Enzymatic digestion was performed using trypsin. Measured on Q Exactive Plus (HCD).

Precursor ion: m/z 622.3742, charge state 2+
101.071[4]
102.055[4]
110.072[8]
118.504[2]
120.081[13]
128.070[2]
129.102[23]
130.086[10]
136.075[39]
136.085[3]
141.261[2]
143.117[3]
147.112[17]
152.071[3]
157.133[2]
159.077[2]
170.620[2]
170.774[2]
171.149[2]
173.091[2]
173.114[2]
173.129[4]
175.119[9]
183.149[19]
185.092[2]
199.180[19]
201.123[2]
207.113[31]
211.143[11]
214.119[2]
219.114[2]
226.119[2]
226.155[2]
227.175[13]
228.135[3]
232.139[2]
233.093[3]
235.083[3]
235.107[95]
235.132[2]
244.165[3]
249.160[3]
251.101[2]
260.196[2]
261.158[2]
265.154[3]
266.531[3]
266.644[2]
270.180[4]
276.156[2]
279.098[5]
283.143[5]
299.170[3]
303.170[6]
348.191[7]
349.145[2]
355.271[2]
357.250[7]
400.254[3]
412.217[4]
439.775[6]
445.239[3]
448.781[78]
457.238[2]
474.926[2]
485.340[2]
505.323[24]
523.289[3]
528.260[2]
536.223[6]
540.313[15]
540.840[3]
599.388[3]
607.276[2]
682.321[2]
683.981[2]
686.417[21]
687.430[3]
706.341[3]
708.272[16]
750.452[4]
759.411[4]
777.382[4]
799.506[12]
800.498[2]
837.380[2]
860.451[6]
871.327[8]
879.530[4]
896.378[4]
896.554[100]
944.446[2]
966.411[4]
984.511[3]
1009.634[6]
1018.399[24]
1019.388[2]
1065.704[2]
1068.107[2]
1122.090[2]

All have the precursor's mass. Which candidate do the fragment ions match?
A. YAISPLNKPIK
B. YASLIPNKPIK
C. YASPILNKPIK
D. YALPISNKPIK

D, namely YALPISNKPIK.

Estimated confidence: 99%
Matched peaks:
896.554 y8
235.107 b2
448.781 y8^2
136.075 immonium Y
207.113 a2
505.323 y9^2
129.102 y1-H2O
686.417 y6
183.149 int. LP-CO
147.112 y1
540.313 b5-H2O
799.506 y7
211.143 int. LP
130.086 y1-NH3
357.250 y3
348.191 b3
1009.634 y9
439.775 y8-H2O^2
412.217 int. PISN
879.530 y8-NH3
173.129 int. IS-CO
400.254 y7^2
540.840 y10^2
599.388 y5
445.239 b4
201.123 int. IS
485.340 y4
260.196 y2
226.155 int. KP